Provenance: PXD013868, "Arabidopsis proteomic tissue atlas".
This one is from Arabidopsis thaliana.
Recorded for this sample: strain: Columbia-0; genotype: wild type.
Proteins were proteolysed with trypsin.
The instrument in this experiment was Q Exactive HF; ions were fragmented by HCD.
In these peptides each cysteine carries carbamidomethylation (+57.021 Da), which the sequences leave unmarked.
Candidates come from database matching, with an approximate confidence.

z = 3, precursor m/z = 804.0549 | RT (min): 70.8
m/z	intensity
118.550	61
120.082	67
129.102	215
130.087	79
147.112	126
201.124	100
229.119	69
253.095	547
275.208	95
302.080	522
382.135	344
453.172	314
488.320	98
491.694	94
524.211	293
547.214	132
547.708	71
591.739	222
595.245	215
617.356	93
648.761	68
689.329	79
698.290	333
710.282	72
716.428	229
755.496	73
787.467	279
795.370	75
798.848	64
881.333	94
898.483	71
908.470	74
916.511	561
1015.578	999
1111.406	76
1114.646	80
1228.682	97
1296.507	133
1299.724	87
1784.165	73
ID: DHEAAAN[Deamidated]GNTEANVVEAVENVKK
Confidence: 90%
Also possible: DHEAAANGN[Deamidated]TEANVVEAVENVKK, probability 5%
Mods: deamidation on N7
Elemental formula: C99H160N30O40
Calculated monoisotopic mass: 2409.1408 Da
Error: +0.9 ppm
Backbone bonds with an ion: 19 of 22
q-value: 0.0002
Fragment annotation under the best match:
| m/z | ion |
|---|---|
| 129.102 | y1-H2O |
| 130.087 | y1-NH3 |
| 147.112 | y1 |
| 201.124 | int VE-CO |
| 229.119 | int VE |
| 253.095 | b2 |
| 275.208 | y2 |
| 382.135 | b3 |
| 453.172 | b4 |
| 488.320 | y4 |
| 491.694 | b10²⁺ |
| 524.211 | b5 |
| 547.214 | b11-H2O²⁺ |
| 547.708 | b11-NH3²⁺ |
| 591.739 | b12²⁺ |
| 595.245 | b6 |
| 617.356 | y5 |
| 648.761 | b13²⁺ |
| 698.290 | b14²⁺ |
| 710.282 | b7 |
| 716.428 | y6 |
| 787.467 | y7 |
| 881.333 | b9 |
| 908.470 | y17²⁺ |
| 916.511 | y8 |
| 1015.578 | y9 |
| 1114.646 | y10 |
| 1228.682 | y11 |
| 1296.507 | b13 |
| 1299.724 | y12 |